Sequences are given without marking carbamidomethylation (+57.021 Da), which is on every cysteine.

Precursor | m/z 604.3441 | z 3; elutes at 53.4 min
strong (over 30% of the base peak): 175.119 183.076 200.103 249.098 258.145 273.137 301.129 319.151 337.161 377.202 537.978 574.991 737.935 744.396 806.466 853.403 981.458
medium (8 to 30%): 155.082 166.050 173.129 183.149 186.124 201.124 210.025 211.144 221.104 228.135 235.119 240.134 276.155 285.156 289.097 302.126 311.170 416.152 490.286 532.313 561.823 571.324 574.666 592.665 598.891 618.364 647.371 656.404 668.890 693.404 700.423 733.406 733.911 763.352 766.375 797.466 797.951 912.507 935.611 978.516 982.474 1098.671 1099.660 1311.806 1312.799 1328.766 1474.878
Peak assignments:
276.155 y(2) +EK
377.202 y(3) +T
490.286 y(4) +I
700.423 y(6) +PI
598.891 y(10)++
1311.806 y(11) +D
656.404 y(11)++
737.935 y(12)++ +Y
806.466 y(13)++ +H
537.978 y(13)+++
200.103 b(2) +AQ
337.161 b(3) +H
258.145 y(2)-H2O
797.466 y(13)-H2O++
797.951 y(13)-NH3++
183.076 b(2)-NH3
319.151 b(3)-H2O
1312.799 y(11) isotope
Likeliest peptide: AQHYDVIRKPIITEK (confident, 99%)
Formula: C82H135N23O23
Calculated monoisotopic mass: 1810.0101 Da
Cleavages seen: 8 of 14
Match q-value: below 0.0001
Source protein: Large ribosomal subunit protein uL23 (rplW, Q5LLU8)
Position in protein: 5-19
Species: Ruegeria pomeroyi
Precursor neutral mass: 1810.010 Da

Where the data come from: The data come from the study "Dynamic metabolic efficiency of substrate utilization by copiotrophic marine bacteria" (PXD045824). Species in the dataset: Alteromonas macleodii and Ruegeria pomeroyi DSS-3. Digestion was done with trypsin. The mass spectrometer used for acquisition was Orbitrap Fusion.